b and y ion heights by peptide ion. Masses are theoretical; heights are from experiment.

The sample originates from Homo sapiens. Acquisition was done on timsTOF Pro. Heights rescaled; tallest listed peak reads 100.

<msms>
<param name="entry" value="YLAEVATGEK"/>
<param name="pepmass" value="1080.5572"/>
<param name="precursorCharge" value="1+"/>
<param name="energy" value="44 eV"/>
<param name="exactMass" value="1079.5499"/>
<mz>333.177 434.225 477.234 505.262 576.303 733.373 804.410</mz>
<rel_int>71 88 15 45 80 65 100</rel_int>
<label>"y3" "y4" "b4" "y5" "b5" "y7" "y8"</label>
</msms>

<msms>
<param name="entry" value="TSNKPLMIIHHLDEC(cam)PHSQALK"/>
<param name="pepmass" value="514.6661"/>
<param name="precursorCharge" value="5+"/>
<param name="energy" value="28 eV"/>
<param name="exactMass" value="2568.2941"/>
<mz>260.197 331.234 342.195 390.722 431.225 459.293 470.737 528.278 535.258 546.325 592.772 641.362 649.314 683.383 717.843 772.402 780.436 786.373 815.424 842.915 885.486 899.457 940.467 964.977 998.570 1021.519 1069.510 1184.536 1297.620</mz>
<rel_int>32 60 8 67 50 22 57 30 24 100 28 50 33 22 66 27 48 7 39 35 21 43 28 29 23 8 38 7 24</rel_int>
<label>"y2" "y3" "y6++" "y7++" "b4" "y4" "y8++" "b5" "y9++" "y5" "y10++" "b6" "y11++" "y6" "y12++" "b7" "y7" "y13++" "b14++" "y14++" "b8" "y15++" "y8" "y16++" "b9" "y17++" "y9" "y10" "y11"</label>
</msms>

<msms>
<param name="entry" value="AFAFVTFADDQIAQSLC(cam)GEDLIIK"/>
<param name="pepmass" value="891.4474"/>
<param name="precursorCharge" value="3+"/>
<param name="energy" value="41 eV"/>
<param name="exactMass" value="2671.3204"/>
<mz>219.113 260.197 290.150 373.281 437.218 474.247 536.287 574.305 601.392 637.334 638.334 673.853 730.395 784.403 787.456 855.440 944.970 947.487 1060.571 1147.603 1275.661 1346.698</mz>
<rel_int>15 100 51 61 42 31 24 27 13 24 38 87 48 24 47 51 54 22 72 28 39 24</rel_int>
<label>"b2" "y2" "b3" "y3" "b4" "y8++" "b5" "y10++" "y5" "b6" "y11++" "y12++" "y13++" "b7" "y7" "b8" "y17++" "y8" "y9" "y10" "y11" "y12"</label>
</msms>